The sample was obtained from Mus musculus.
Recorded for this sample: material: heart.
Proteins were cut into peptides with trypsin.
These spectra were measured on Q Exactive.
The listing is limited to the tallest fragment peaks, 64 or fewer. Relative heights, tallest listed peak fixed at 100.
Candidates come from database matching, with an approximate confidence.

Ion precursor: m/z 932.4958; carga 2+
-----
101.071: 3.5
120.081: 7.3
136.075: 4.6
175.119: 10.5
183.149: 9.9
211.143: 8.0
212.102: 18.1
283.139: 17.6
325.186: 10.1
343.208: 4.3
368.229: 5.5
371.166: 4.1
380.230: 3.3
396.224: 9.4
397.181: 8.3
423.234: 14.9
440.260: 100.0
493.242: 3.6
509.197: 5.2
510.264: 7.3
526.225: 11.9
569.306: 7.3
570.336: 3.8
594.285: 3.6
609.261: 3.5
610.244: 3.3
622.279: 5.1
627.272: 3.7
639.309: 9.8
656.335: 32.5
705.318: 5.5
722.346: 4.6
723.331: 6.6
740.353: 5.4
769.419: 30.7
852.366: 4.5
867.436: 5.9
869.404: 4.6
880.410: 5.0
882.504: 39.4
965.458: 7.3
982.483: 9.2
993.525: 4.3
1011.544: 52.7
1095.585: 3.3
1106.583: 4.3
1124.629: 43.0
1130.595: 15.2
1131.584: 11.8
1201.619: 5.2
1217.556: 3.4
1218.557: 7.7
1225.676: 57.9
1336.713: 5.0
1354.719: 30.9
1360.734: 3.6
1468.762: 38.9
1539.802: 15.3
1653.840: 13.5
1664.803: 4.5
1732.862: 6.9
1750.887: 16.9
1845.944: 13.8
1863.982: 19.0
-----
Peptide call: LPNANETLELLSEPPAR - almost certain, 99%
Error: +1.7 ppm
Intensity explained: 83%
Cleavages seen: 15 of 16
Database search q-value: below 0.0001
Protein: Titin (Ttn, A2ASS6)
Order taken from the database: P15-A16
Peak labels: 175.119 [y1], 183.149 [a2], 211.143 [b2], 212.102 [int(PN)], 283.139 [int(PNA)], 325.186 [b3], 343.208 [y3], 368.229 [a4], 396.224 [b4], 397.181 [int(PNAN)], 423.234 [y4-NH3], 440.260 [y4], 493.242 [b5-NH3], 510.264 [b5], 526.225 [int(PNANE)], 569.306 [y5], 622.279 [b6-NH3], 627.272 [int(PNANET)], 639.309 [b6], 656.335 [y6], 722.346 [b7-H2O], 723.331 [b7-NH3], 740.353 [b7], 769.419 [y7], 867.436 [y16-NH3++], 882.504 [y8], 965.458 [b9-NH3], 982.483 [b9], 993.525 [y9-H2O], 1011.544 [y9], 1124.629 [y10], 1225.676 [y11], 1336.713 [y12-H2O], 1354.719 [y12], 1468.762 [y13], 1539.802 [y14], 1653.840 [y15], 1750.887 [y16], 1863.982 [parent]